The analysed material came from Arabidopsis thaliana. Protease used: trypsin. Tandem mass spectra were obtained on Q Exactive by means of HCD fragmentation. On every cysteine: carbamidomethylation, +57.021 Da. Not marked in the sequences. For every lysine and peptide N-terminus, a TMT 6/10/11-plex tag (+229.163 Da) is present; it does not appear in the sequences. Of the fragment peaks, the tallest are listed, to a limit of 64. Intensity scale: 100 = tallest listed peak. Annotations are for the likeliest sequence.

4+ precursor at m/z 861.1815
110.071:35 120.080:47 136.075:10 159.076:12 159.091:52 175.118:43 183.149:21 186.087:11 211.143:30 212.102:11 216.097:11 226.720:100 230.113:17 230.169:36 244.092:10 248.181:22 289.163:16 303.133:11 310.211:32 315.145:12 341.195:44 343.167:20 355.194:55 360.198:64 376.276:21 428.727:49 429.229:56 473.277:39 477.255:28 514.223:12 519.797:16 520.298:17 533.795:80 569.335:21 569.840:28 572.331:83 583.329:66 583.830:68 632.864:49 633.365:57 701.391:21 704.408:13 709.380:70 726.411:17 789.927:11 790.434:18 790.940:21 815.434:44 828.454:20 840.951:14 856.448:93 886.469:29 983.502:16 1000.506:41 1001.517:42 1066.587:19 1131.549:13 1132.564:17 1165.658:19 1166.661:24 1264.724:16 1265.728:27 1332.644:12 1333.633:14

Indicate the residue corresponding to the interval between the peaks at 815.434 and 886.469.
Gap: 71.035 | Match: alanine (A) | Residue mass: 71.037

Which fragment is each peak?
y1 +R (175.118), y2 +N (289.163), y3 +A (360.198), y4 +I (473.277), y6 +EV (701.391), y7 +N (815.434), y8 +A (886.469), y9 +N (1000.506), y10 +M (1131.549), b4 (709.380), b4++ (355.194), b5 +F (856.448), b5++ (428.727), b6++ +P (477.255), b7 +L (1066.587), b7++ (533.795), b8 +V (1165.658), b8++ (583.329), b9 +V (1264.724), b9++ (632.864), b11++ +WQ (789.927), y3-NH3 (343.167), a5 (828.454), int TG (159.076), int PL-CO (183.149), int NA (186.087), int PL (211.143), int QT-H2O (212.102), int QS (216.097), int QT (230.113), int NE (244.092), int TGSG (303.133), int PLV (310.211), int WQ (315.145), Imm-H (110.071), Imm-F (120.080), Imm-W (159.091), tag ion (230.169), b8++ isotope (583.830), b9++ isotope (633.365), b11++ isotope (790.434), b11++ 2nd isotope (790.940), y9 isotope (1001.517), y10 isotope (1132.564), b8 isotope (1166.661)

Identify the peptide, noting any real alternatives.
LNDHFPLVVWQTGSGTQSNMNANEVIANR 99%